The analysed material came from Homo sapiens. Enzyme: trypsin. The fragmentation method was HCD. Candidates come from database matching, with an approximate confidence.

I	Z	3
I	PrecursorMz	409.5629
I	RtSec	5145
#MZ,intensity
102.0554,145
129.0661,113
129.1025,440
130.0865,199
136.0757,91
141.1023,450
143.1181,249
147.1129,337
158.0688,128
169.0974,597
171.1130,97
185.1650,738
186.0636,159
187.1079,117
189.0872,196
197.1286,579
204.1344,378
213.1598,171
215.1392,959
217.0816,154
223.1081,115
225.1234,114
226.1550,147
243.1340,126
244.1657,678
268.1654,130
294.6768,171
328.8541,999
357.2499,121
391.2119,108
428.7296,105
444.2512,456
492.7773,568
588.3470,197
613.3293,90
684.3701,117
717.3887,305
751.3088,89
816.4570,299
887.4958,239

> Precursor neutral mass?
1225.667 Da; that is (m/z − 1.00728) times 3.

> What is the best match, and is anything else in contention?
ELPAVELRN(deam)GK
Est. probability: 0.99

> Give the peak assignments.
102.0554 [a1+], 129.1025 [y1-H2O+], 130.0865 [y1-NH3+], 141.1023 [PA-CO internal], 143.1181 [AV-CO internal], 147.1129 [y1+], 169.0974 [PA internal], 171.1130 [AV internal], 187.1079 [y2-NH3+], 204.1344 [y2+], 215.1392 [a2+], 225.1234 [b2-H2O+], 243.1340 [b2+], 268.1654 [PAV internal], 294.6768 [y5++], 328.8541 [y9+++], 444.2512 [y8++], 492.7773 [y9++], 588.3470 [y5+], 717.3887 [y6+], 816.4570 [y7+], 887.4958 [y8+]